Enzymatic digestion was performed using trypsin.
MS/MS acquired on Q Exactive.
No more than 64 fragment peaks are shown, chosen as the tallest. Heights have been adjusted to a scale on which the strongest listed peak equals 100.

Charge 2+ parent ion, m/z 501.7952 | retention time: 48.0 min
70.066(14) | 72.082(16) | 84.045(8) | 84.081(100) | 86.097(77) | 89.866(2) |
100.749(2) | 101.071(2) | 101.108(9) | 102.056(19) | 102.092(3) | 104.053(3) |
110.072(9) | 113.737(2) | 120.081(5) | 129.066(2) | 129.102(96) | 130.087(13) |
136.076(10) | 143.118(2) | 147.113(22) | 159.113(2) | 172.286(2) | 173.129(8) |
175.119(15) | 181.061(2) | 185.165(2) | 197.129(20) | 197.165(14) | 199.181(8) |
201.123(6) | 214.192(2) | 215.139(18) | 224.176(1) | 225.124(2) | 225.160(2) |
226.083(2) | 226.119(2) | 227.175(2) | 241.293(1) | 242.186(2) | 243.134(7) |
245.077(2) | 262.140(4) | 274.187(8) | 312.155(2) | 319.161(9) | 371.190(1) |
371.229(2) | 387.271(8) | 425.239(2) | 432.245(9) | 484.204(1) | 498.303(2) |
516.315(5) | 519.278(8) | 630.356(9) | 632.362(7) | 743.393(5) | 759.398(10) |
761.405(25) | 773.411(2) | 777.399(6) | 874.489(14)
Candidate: KIELSLGDK [99%]
Elemental formula: C44H79N11O15; Error: +0.1 ppm; Cleavages seen: 8 of 8; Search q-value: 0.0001; Measured neutral mass: 1001.576 Da; Residues the ladder does not order: none
Identified fragments:
  84.045 immonium E-H2O
  84.081 immonium K-NH3
  86.097 immonium L/I
  101.108 a1
  102.056 immonium E
  129.102 y1-H2O
  130.087 y1-NH3
  147.113 y1
  214.192 a2
  224.176 b2-H2O
  225.160 b2-NH3
  242.186 b2
  262.140 y2
  319.161 y3
  371.229 b3
  432.245 y4
  519.278 y5
  632.362 y6
  743.393 y7-H2O
  761.405 y7
  874.489 y8